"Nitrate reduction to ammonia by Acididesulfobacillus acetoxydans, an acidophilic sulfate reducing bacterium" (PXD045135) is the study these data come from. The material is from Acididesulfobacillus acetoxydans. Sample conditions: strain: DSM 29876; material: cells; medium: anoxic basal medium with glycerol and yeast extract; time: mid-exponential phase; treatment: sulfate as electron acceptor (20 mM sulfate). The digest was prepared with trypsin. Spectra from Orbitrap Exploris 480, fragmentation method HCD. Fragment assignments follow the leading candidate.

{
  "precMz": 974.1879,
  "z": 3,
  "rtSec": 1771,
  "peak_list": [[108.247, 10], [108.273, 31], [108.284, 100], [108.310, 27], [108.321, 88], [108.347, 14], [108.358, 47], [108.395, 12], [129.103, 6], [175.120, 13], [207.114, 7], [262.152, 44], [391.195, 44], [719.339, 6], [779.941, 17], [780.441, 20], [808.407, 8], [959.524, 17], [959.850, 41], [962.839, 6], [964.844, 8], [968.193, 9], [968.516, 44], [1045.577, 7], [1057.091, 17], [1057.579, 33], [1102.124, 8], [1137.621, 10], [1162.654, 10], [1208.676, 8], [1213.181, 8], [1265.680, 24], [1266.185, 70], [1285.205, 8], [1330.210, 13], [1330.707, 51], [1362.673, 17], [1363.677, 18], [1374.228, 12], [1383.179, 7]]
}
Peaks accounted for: 175.120 y(1), 262.152 y(2), 391.195 y(3), 719.339 y(7), 1362.673 y(13), 1057.091 y(20)^2, 808.407 b(8), 779.941 b(15)^2, 1265.680 b(25)^2, 1330.210 b(26)^2, 207.114 a(2), 968.193 precursor-H2O^3, 968.516 precursor-NH3^3, 780.441 b(15)^2 isotope, 1266.185 b(25)^2 isotope, 1363.677 y(13) isotope
Best hit: AYTGSTARPVLATIRPNTFAIAAADESR
Reliability: 0.60